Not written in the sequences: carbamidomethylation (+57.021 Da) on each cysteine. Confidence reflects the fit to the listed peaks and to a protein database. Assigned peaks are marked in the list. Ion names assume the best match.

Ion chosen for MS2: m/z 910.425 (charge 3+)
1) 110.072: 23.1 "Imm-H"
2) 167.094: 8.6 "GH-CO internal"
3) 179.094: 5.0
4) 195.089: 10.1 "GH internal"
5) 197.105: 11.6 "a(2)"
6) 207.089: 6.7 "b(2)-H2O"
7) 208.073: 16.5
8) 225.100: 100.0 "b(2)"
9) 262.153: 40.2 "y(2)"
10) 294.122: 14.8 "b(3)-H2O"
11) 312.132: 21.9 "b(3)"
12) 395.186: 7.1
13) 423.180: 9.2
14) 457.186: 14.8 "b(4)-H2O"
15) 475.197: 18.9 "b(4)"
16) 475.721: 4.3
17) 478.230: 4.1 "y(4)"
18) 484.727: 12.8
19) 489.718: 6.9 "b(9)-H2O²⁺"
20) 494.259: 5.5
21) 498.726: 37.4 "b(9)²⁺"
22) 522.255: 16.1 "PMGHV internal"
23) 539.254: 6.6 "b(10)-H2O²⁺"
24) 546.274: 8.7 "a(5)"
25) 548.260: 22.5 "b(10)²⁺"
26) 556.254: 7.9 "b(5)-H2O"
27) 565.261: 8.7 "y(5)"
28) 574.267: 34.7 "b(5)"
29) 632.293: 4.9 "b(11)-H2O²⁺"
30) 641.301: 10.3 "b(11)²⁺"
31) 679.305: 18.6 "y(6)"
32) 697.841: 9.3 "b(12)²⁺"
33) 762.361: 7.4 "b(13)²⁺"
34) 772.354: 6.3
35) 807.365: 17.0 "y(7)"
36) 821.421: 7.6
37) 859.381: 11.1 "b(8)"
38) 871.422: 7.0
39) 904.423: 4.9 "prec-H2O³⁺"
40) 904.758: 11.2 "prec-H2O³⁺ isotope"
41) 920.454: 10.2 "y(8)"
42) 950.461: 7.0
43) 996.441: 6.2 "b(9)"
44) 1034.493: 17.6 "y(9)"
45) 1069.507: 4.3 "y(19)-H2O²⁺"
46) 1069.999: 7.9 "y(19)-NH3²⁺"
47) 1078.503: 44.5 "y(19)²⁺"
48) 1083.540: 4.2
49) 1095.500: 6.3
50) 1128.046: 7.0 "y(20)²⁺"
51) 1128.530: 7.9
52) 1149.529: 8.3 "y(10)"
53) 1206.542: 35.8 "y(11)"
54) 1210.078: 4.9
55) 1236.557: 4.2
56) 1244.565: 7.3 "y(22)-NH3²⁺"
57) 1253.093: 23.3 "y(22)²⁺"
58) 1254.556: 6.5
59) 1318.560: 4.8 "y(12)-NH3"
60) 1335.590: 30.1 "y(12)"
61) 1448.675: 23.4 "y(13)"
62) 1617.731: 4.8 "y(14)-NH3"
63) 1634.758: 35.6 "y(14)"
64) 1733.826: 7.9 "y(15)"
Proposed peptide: SHSYVPMGHVWLEGDNLQNSTDSR
Estimated confidence: 99%
Modified residues: none; Intensity explained: 87%

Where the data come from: Source species: Homo sapiens. Protease for the digest: trypsin. Fragmentation: HCD.